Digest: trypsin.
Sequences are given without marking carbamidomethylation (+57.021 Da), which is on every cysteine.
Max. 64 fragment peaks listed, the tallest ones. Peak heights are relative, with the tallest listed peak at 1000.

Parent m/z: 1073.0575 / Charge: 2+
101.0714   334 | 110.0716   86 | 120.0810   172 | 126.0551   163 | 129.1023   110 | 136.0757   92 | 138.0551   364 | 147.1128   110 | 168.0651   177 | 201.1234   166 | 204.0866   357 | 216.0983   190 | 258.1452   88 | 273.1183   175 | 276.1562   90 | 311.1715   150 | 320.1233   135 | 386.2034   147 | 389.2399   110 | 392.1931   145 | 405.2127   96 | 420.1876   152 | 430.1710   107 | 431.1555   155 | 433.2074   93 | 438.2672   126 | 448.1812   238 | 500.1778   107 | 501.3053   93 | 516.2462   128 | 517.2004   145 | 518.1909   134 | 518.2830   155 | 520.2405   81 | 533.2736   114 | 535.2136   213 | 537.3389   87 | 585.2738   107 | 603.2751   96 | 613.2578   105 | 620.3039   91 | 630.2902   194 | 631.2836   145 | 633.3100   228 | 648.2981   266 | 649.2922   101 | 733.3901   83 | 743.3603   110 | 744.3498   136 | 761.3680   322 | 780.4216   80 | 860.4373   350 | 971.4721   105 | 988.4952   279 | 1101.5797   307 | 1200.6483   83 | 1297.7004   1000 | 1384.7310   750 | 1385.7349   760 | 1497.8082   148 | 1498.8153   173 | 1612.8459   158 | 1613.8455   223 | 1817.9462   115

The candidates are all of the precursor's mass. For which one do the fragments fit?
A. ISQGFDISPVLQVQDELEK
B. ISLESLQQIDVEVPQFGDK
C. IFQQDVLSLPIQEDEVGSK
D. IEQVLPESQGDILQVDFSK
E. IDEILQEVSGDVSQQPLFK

A
Matched b and y fragment ions: 16 for A, 2 for B, 1 for C, 1 for D and 1 for E.

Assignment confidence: near certain
Interpreted peaks:
- 147.1128: y1
- 276.1562: y2
- 389.2399: y3
- 518.2830: y4
- 633.3100: y5
- 860.4373: y7
- 988.4952: y8
- 1101.5797: y9
- 1200.6483: y10
- 1297.7004: y11
- 1497.8082: y13
- 1612.8459: y14
- 201.1234: b2
- 386.2034: b4
- 533.2736: b5
- 648.2981: b6
- 129.1023: y1-H2O
- 258.1452: y2-H2O
- 971.4721: y8-NH3
- 311.1715: b3-H2O
- 516.2462: b5-NH3
- 630.2902: b6-H2O
- 744.3498: b7-NH3
- 620.3039: a6
- 216.0983: SQ internal
- 273.1183: SQG internal
- 320.1233: GFD internal
- 420.1876: SQGF internal
- 433.2074: GFDI internal
- 448.1812: QGFD internal
- 537.3389: PVLQV internal
- 101.0714: imm(Q)
- 120.0810: imm(F)
- 1498.8153: y13 M+1
- 1613.8455: y14 M+1